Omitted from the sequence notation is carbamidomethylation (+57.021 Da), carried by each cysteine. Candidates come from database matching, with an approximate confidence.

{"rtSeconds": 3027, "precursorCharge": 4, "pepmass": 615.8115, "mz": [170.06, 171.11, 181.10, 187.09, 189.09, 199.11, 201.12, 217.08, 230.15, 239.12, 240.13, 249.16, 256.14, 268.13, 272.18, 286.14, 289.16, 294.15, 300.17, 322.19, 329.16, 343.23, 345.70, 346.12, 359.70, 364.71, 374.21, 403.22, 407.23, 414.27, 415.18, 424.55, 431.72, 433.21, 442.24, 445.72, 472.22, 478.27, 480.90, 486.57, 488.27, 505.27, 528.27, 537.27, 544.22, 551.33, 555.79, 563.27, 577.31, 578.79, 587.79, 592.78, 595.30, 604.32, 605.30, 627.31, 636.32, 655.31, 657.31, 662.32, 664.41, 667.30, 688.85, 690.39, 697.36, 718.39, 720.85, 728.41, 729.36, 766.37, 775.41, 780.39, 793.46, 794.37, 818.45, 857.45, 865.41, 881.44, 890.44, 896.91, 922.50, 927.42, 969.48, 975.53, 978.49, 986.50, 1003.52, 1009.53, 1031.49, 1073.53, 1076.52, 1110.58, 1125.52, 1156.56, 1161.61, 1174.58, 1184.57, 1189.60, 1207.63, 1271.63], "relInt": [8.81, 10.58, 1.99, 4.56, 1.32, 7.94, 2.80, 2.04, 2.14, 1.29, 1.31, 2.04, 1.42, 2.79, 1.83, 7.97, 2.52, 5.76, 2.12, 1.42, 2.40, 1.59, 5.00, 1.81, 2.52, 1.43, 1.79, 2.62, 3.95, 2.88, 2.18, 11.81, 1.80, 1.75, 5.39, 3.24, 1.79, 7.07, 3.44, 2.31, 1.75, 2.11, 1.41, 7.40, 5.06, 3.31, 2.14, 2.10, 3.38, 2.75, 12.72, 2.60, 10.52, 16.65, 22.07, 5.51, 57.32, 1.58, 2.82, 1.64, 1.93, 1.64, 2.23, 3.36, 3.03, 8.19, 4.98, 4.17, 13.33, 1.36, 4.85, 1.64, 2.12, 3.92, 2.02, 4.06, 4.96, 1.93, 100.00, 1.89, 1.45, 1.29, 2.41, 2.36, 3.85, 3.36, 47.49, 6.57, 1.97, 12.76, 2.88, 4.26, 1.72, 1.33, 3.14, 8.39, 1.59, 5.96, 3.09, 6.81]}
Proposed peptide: GRDIYLGDIWPTSEEIHALM[+15.9949]K
Reliability: near certain
Competing matches: none
PTMs: oxidation on M20; Elemental formula: C110H170N28O34S; Calculated mass: 2459.2155 Da; Error: +0.6 ppm; Bonds covered: 16 of 20; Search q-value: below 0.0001; Protein match: Aconitate hydratase (acnA, Q0K8F1); Protein positions: 580-600; Precursor neutral mass: 2459.217 Da; Order not fixed by the main ion series: G1-D3, I16-H17, M20-K21
Peak identities: 890.44: b8, 636.32: y11^2+, 1003.52: b9, 605.30: b5, 604.32: y11-CH4SO^2+, 729.36: y12^2+, 1073.53: y9, 587.79: y10^2+, 424.55: y11^3+, 171.11: internal LG, 595.30: b10^2+, 1174.58: y10, 718.39: b6, 286.14: internal LGD, 199.11: internal PT, 537.27: y9^2+, 478.27: y4, 1271.63: y11, 1009.53: y9-CH4SO, 1189.60: b10, 294.15: y2, 627.31: y11-H2O^2+, 442.24: b4, 544.22: internal PTSEE, 720.85: y12-NH3^2+, 775.41: b7, 1110.58: y10-CH4SO, 728.41: y6, 857.45: y7, 407.23: y3, 577.31: a5, 690.39: a6, 986.50: y8, 551.33: y5-CH4SO, 445.72: b8^2+, 1161.61: a10, 1207.63: y11-CH4SO, 414.27: y4-CH4SO, 657.31: internal PTSEEI, 578.79: y10-H2O^2+, 359.70: b6^2+, 329.16: b3, 975.53: a9, 486.57: y12^3+, 415.18: internal PTSE, 555.79: y10-CH4SO^2+, 230.15: y2-CH4SO, 793.46: y7-CH4SO, 300.17: internal IW, 505.27: y9-CH4SO^2+, 217.08: internal SE, 181.10: internal PT-H2O, 664.41: y6-CH4SO, 272.18: internal IW-CO, 346.12: internal SEE, 472.22: internal GDIW, 343.23: y3-CH4SO, 922.50: y8-CH4SO, 364.71: y6^2+, 322.19: internal IHA, 528.27: y9-H2O^2+, 1156.56: y10-H2O, 189.09: internal TS

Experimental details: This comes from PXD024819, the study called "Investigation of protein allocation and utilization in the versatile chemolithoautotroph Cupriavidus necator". Organism: Cupriavidus necator H16. Conditions of this sample: strain: H16 (DSM 428); genome: GCA_000009285.2; material: whole cells; setting: chemostat steady state; medium: minimal medium, ammonium limitation (fructose carbon source); dilution rate: 0.25 per hour. Proteolysis was carried out with trypsin. Instrument: Q Exactive HF, HCD.